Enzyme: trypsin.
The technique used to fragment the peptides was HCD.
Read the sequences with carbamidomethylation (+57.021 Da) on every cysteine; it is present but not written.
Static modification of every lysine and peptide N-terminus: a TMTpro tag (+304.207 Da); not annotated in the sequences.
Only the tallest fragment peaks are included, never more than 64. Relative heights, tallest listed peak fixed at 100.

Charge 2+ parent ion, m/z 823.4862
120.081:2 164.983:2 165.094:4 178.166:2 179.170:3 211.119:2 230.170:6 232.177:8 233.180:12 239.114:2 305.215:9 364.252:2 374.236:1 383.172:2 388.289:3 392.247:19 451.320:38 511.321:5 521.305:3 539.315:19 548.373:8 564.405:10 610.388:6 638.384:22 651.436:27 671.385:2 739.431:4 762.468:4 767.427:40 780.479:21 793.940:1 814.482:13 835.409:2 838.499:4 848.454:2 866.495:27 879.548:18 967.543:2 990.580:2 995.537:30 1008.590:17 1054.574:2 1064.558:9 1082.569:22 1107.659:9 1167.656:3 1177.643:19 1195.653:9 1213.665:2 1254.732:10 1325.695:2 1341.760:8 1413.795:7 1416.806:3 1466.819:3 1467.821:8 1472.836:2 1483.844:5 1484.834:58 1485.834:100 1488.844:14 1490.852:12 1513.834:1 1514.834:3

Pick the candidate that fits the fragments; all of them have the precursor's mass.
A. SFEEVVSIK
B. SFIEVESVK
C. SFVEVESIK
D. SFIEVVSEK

Answer: C
For the b and y ions, the match counts are 10 for A, 6 for B, 16 for C and 6 for D.

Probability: 99%
Fragment annotation: y_1 at 451.320, y_2 at 564.405, y_3 at 651.436, y_4 at 780.479, y_5 at 879.548, y_6 at 1008.590, y_7 at 1107.659, y_8 at 1254.732, b_1 at 392.247, b_2 at 539.315, b_3 at 638.384, b_4 at 767.427, b_5 at 866.495, b_6 at 995.537, b_7 at 1082.569, b_8 at 1195.653, y_4-H2O at 762.468, y_6-H2O at 990.580, b_2-H2O at 521.305, b_7-H2O at 1064.558, b_8-H2O at 1177.643, a_1 at 364.252, a_2 at 511.321, a_3 at 610.388, a_4 at 739.431, a_5 at 838.499, a_6 at 967.543, a_7 at 1054.574, a_8 at 1167.656, precursor-H2O++ at 814.482, imm(F) at 120.081, tag ion at 305.215